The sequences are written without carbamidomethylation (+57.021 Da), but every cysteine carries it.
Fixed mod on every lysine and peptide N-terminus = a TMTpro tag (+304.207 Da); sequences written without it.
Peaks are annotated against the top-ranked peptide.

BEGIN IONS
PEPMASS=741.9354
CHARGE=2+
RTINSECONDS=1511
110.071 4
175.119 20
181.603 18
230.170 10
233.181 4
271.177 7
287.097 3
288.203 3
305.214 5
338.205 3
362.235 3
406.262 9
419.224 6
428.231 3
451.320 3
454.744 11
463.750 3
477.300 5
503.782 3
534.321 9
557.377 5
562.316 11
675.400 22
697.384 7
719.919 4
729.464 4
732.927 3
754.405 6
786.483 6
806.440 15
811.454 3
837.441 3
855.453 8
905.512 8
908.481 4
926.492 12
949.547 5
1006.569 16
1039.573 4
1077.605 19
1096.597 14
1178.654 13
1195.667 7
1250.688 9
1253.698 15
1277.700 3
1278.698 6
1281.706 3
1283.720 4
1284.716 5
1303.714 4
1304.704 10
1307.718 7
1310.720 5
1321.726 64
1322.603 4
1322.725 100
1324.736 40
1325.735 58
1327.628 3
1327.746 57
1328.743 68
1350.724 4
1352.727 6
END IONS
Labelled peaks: 175.119 y1 | 288.203 y2 | 557.377 y5 | 729.464 y7 | 786.483 y8 | 949.547 y9 | 1006.569 y10 | 503.782 y10^2+ | 1077.605 y11 | 406.262 b1 | 477.300 b2 | 534.321 b3 | 697.384 b4 | 754.405 b5 | 855.453 b6 | 926.492 b7 | 1039.573 b8 | 1096.597 b9 | 1195.667 b10 | 271.177 y2-NH3 | 837.441 b6-H2O | 908.481 b7-H2O | 732.927 precursor-H2O^2+ | 305.214 tag ion
Sequences that fit: {"TAGYGTALGVIR": "99%"}
Modifications: only the fixed ones
Error: +2.4 ppm
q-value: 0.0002
Organism: Mus musculus
Specificity: one end was not made by the enzyme
Residues the ladder does not order: none

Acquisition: The sample under study is from Mus musculus. Sample details: multiplex: pooled TMTpro-16plex channels of mixed experimental conditions. Protease: trypsin. Spectra from Orbitrap Eclipse, fragmentation method HCD.